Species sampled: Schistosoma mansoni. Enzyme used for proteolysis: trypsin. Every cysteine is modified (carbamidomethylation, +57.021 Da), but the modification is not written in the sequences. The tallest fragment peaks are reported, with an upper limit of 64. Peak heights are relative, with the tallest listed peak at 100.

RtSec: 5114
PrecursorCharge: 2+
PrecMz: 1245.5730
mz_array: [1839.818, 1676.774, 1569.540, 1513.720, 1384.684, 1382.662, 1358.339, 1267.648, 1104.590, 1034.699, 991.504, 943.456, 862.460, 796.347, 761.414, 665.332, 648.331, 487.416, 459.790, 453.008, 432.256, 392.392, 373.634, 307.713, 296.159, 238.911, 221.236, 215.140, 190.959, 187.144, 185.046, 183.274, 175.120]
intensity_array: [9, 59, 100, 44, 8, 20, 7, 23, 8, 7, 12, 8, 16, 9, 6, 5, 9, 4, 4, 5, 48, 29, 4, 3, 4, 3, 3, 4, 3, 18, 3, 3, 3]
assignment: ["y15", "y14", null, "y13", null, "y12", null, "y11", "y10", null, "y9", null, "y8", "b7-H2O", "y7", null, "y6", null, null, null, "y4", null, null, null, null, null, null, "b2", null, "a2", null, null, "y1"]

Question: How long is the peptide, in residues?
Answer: 21 residues long.

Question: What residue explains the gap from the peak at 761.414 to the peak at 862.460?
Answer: The gap equals 101.046 and corresponds to threonine (T), which has a residue mass of 101.048.

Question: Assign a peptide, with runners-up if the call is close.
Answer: TLGSEYYYMDYIETLTDGLSR
Assignment confidence: 99%

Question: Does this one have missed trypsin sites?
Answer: No, none.

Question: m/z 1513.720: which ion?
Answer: The peak at m/z 1513.720 is the ion y13, which here means the last 13 residues (MDYIETLTDGLSR), charge 1+.

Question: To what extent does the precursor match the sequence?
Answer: The calculated m/z equals 1245.5727; accordingly, the error equals +0.3 ppm.

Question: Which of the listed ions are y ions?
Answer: y1, y4, y6, y7, y8, y9, y10, y11, y12, y13, y14 and y15.